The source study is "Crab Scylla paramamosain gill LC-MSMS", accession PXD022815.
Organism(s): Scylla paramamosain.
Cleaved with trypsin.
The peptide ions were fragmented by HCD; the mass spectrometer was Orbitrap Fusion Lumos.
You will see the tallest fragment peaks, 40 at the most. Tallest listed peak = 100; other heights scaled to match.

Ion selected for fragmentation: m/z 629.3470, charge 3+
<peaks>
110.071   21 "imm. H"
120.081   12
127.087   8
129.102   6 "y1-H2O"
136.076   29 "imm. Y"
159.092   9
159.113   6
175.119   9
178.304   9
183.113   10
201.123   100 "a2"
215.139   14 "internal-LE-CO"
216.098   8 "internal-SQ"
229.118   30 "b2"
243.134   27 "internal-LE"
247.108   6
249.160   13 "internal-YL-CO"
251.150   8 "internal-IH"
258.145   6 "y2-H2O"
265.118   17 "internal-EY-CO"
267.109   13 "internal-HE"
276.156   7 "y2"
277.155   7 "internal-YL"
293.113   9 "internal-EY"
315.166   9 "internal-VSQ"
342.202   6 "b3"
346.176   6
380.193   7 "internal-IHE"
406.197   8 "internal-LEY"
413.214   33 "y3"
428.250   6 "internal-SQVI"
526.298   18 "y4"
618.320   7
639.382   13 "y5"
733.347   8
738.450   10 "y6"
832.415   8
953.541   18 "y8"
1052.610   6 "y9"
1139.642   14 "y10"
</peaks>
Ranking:
1. DLLEYLSVSQVIIHEK [secure, 99%]
Mods: none
Molecular formula: C86H140N20O27
Monoisotopic mass: 1885.0197 Da
Mass error: -0.3 ppm
Share of listed intensity explained: 82%
Backbone bonds with an ion: 10 of 15
Protein match: Peptidase S1 domain-containing protein (O3P69_014856, A0AAW0TZH5)
Protein positions: 171-186
Stretches of unproven order: D1-L2, E4-L6, S9-Q10, E15-K16